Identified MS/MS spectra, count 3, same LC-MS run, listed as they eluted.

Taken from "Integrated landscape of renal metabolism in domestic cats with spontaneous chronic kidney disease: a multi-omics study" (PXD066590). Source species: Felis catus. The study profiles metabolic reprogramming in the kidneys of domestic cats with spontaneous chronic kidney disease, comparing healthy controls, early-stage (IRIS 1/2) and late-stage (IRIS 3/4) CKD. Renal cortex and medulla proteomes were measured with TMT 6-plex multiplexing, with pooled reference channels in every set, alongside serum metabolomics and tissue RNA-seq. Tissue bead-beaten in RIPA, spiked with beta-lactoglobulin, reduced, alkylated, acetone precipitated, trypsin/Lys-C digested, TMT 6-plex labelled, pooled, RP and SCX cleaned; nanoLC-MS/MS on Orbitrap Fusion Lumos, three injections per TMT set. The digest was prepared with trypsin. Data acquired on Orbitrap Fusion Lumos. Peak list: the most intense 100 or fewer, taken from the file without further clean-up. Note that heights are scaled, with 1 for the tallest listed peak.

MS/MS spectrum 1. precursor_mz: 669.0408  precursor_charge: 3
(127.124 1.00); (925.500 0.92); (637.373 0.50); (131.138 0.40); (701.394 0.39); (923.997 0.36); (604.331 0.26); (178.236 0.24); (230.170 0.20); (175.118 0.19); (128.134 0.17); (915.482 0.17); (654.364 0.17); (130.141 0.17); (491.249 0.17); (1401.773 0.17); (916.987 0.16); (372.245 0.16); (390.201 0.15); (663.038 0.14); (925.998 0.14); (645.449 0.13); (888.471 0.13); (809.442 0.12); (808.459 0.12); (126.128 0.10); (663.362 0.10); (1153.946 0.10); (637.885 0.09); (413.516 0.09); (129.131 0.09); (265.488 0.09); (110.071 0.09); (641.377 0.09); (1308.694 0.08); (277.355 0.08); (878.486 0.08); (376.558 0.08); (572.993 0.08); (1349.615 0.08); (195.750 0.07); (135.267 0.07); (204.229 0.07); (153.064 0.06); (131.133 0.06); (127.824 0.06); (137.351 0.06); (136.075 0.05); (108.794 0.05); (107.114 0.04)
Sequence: [+229.1629]-C[+57.0215]TLPLTGK[+229.1629]QC[+57.0215]VNR (99%)
PTMs: a TMT 6/10/11-plex tag on the N-terminus, carbamidomethylation on C1, a TMT 6/10/11-plex tag on K8 and carbamidomethylation on C10; Calculated monoisotopic mass: 2004.1014 Da
Peak labels: 126.13 -> reporter ion, 127.12 -> reporter ion, 128.13 -> reporter ion, 129.13 -> reporter ion, 130.14 -> reporter ion, 131.13 -> reporter ion, 131.14 -> reporter ion, 175.12 -> y1, 230.17 -> whole tag, 390.20 -> b1, 491.25 -> b2, 604.33 -> b3, 663.04 -> p-H2O 3+, 663.36 -> p-NH3 3+, 701.39 -> b4, 808.46 -> y12 2+, 809.44 -> b10 2+, 1401.77 -> y10

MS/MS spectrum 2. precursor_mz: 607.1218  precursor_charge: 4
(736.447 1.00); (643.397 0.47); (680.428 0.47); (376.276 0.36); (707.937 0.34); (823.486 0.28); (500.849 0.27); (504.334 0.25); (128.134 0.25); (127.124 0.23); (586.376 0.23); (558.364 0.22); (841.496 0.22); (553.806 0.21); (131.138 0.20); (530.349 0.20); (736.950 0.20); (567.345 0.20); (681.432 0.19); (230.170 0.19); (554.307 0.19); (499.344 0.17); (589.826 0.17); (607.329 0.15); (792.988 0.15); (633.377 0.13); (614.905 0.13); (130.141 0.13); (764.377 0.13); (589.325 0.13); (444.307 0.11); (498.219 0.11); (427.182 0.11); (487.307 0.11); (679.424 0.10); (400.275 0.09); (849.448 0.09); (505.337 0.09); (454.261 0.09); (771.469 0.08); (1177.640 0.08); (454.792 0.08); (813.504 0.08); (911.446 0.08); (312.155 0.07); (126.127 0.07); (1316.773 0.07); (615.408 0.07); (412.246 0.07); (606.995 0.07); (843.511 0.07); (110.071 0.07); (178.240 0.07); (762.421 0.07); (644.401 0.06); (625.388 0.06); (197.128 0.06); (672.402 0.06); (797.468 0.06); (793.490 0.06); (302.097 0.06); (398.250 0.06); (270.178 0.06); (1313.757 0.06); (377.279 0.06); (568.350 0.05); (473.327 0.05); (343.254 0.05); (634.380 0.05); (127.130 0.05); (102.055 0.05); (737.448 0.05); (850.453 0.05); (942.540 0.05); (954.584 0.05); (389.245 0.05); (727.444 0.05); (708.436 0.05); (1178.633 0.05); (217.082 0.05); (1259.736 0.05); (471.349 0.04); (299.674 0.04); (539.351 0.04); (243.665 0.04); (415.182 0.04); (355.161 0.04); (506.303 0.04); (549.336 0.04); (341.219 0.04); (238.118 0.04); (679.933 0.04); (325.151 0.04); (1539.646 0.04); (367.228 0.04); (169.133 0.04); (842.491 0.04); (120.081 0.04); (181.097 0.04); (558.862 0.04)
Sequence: [+229.1629]-IGVSGPTLGGELDLK[+229.1629]GPK[+229.1629] (99%)
PTMs: a TMT 6/10/11-plex tag on the N-terminus, a TMT 6/10/11-plex tag on K15 and a TMT 6/10/11-plex tag on K18; Calculated monoisotopic mass: 2424.4560 Da
Peak labels: 102.06 -> imm. E, 126.13 -> reporter ion, 127.12 -> reporter ion, 127.13 -> reporter ion, 128.13 -> reporter ion, 130.14 -> reporter ion, 131.14 -> reporter ion, 230.17 -> whole tag, 343.25 -> b1, 376.28 -> y1, 377.28 -> y1 13C, 400.28 -> b2, 415.18 -> int. GELD, 444.31 -> y4 2+, 471.35 -> a3, 473.33 -> y2, 499.34 -> b3, 500.85 -> y5 2+, 530.35 -> y3, 558.36 -> y6 2+, 558.86 -> y6 2+ 13C, 586.38 -> b4, 614.91 -> y7 2+, 615.41 -> y7 2+ 13C, 625.39 -> b5-H2O, 643.40 -> b5, 644.40 -> b5 13C, 679.42 -> y8 2+, 707.94 -> y9 2+, 708.44 -> y9 2+ 13C, 727.44 -> y10-H2O 2+, 736.45 -> y10 2+, 736.95 -> y10 2+ 13C, 737.45 -> y10 2+ 13C2, 792.99 -> y11 2+, 793.49 -> y11 2+ 13C, 813.50 -> a7, 823.49 -> b7-H2O, 841.50 -> b7, 843.51 -> y12 2+, 954.58 -> b8

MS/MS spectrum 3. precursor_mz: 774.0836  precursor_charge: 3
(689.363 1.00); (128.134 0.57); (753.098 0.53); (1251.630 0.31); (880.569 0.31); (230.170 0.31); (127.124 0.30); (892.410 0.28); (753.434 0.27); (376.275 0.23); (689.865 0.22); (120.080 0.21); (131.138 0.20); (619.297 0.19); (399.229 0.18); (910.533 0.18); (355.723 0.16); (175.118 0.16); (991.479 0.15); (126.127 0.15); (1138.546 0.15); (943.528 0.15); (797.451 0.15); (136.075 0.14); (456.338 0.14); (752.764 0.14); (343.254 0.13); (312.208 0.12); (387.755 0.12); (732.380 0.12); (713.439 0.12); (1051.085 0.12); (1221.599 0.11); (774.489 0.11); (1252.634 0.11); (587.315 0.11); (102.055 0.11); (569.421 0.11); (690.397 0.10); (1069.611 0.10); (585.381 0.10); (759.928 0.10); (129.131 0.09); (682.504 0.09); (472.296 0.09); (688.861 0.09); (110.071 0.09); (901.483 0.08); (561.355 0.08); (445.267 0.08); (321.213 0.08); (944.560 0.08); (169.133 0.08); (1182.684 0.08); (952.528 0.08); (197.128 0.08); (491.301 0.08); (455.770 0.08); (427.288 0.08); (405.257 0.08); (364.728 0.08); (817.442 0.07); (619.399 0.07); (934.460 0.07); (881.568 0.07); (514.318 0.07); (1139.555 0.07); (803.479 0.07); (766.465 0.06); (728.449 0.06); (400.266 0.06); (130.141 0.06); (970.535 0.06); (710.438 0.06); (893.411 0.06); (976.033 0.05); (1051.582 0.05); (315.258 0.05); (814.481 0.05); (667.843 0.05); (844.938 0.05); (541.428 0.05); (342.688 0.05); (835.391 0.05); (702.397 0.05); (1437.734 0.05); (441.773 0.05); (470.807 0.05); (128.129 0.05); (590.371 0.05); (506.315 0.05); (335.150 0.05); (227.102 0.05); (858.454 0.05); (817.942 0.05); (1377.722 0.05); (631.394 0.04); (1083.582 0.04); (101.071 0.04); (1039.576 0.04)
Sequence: [+42.0106]-AEPVSK[+229.1629]SVLFVC[+57.0215]LGNIC[+57.0215]R (99%)
PTMs: acetylation on the N-terminus, a TMT 6/10/11-plex tag on K6, carbamidomethylation on C12 and carbamidomethylation on C17; Calculated monoisotopic mass: 2319.2282 Da
Peak labels: 102.06 -> imm. E, 120.08 -> imm. F, 126.13 -> reporter ion, 127.12 -> reporter ion, 128.13 -> reporter ion, 128.13 -> reporter ion, 129.13 -> reporter ion, 130.14 -> reporter ion, 131.14 -> reporter ion, 175.12 -> y1, 230.17 -> whole tag, 335.15 -> y2, 619.30 -> y5, 631.39 -> int. VSK[+229.1629]S, 728.45 -> int. PVSK[+229.1629]S, 732.38 -> y6, 892.41 -> y7, 893.41 -> y7 13C, 952.53 -> b7-H2O, 970.54 -> b7, 991.48 -> y8, 1039.58 -> y16 2+, 1069.61 -> b8, 1138.55 -> y9, 1139.56 -> y9 13C, 1182.68 -> b9, 1251.63 -> y10, 1252.63 -> y10 13C, 1437.73 -> y12